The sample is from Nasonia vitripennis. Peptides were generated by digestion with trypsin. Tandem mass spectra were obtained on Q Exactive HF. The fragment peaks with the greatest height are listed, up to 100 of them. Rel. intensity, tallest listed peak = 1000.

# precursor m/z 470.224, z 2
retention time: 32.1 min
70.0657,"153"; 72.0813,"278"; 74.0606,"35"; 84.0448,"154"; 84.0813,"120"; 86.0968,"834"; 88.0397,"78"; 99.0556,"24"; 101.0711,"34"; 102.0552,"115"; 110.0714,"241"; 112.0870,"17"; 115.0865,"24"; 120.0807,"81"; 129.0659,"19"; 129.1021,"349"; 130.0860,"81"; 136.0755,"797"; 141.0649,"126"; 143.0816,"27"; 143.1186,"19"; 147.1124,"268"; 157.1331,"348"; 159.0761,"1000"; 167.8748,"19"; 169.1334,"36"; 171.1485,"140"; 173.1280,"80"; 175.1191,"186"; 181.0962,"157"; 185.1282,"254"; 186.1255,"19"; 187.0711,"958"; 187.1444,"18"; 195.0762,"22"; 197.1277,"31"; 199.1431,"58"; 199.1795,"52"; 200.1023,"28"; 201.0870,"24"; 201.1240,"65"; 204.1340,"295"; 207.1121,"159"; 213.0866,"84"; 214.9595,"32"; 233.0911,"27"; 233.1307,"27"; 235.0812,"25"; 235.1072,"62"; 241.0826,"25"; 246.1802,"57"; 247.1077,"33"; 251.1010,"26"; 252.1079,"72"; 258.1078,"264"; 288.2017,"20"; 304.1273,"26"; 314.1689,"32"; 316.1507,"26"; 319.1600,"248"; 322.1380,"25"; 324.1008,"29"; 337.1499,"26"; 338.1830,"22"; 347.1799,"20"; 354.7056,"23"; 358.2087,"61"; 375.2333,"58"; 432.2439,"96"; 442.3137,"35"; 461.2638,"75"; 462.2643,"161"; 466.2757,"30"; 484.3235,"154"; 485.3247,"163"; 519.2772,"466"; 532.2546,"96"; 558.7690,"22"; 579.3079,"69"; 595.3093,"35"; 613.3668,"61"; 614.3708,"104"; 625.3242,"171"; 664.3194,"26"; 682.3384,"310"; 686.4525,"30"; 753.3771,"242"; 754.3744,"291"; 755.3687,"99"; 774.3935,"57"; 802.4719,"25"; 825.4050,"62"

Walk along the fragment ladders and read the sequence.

With m/z 470.224 and charge 2+, the precursor has a neutral mass of 938.433 Da.

Here is the y series, read from the C-terminus and starting from water plus a proton (19.018):
y1 147.1124: +128.0946 = K
y2 204.1340: +57.0216 = G
y3 319.1600: +115.0260 = D
y4 432.2439: +113.0839 = L/I
y5 519.2772: +87.0333 = S
y6 682.3384: +163.0612 = Y
y7 753.3771: +71.0387 = A
From the end of the y ladder to the whole peptide (MH+): 186.06 = a gap that may be W, or A + D, or E + G (this step gives no order)

b series (read from the N-terminus; start 1.007, a proton):
b? 187.0711: +186.0638 = a gap that may be W, or A + D, or E + G (this step gives no order)
b? 258.1078: +71.0367 = A

Result: <gap 186.0638>AYSLDGK, incomplete where a mass is shown. L is written for L/I.

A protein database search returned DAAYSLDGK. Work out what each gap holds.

DA accounts for the 186.0638 gap (calc. 186.064).
Total: 938.435 Da calculated, 938.433 Da from the precursor.

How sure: almost certain, 99%
Interpreted peaks: imm K-17 (84.0813), imm L/I (86.0968), a(1) (88.0397), internal AA-28 (115.0865), y(1)-18 (129.1021), y(1)-17 (130.0860), imm Y (136.0755), internal AA (143.0816), y(1) (147.1124), a(2) (159.0761), internal SL-28 (173.1280), b(2) (187.0711), internal SL (201.1240), y(2) (204.1340), internal AY-28 (207.1121), internal YS-18 (233.0911), internal AY (235.1072), internal YS (251.1010), b(3) (258.1078), internal AYS-18 (304.1273), internal SLD (316.1507), y(3) (319.1600), internal AYS (322.1380), y(4) (432.2439), y(5) (519.2772), y(6) (682.3384), y(7) (753.3771)